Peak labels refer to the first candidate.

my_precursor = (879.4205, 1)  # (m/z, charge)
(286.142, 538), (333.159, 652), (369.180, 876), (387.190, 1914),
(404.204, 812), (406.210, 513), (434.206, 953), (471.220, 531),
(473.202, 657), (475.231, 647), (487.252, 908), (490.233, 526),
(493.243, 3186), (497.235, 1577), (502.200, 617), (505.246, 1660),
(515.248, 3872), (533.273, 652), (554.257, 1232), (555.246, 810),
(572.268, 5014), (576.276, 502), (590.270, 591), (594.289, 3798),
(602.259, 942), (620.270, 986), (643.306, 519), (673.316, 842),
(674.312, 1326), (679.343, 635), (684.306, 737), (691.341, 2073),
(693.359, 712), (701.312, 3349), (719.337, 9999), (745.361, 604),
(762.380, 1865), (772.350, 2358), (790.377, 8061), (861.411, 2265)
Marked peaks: 493.243 is y_5, 594.289 is y_6, 693.359 is y_7, 286.142 is b_3, 387.190 is b_4, 515.248 is b_5, 572.268 is b_6, 719.337 is b_7, 790.377 is b_8, 576.276 is y_6-H2O, 369.180 is b_4-H2O, 497.235 is b_5-H2O, 554.257 is b_6-H2O, 555.246 is b_6-NH3, 487.252 is a_5, 691.341 is a_7, 762.380 is a_8, 861.411 is parent-H2O, 333.159 is int QGF, 434.206 is int TQGF
Sequence: GEVTQGFAA
Reliability: 99%
Other contenders: none
Mods: none | Molecular formula: C38H58N10O14 | Calculated monoisotopic mass: 878.4134 Da | Share of listed intensity explained: 72% | Backbone bonds with an ion: 7 of 8 | Precursor neutral mass: 878.413 Da

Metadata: Organism: Homo sapiens. Islets lysed by bead beating in IGEPAL buffer; HLA-I complexes immunoprecipitated with W6/32 beads, peptides acid-eluted, 5 kDa filtered, C18 cleaned; nanoElute Aurora C18 60 min gradient on timsTOF SCP, DDA-PASEF. The sample: material: pancreatic islets; clinical group: non-diabetic donor; treatment: none (untreated); extract: HLA class I-bound peptides (W6/32 immunoprecipitation). The peptides were analyzed without enzymatic digestion. Instrument = timsTOF SCP.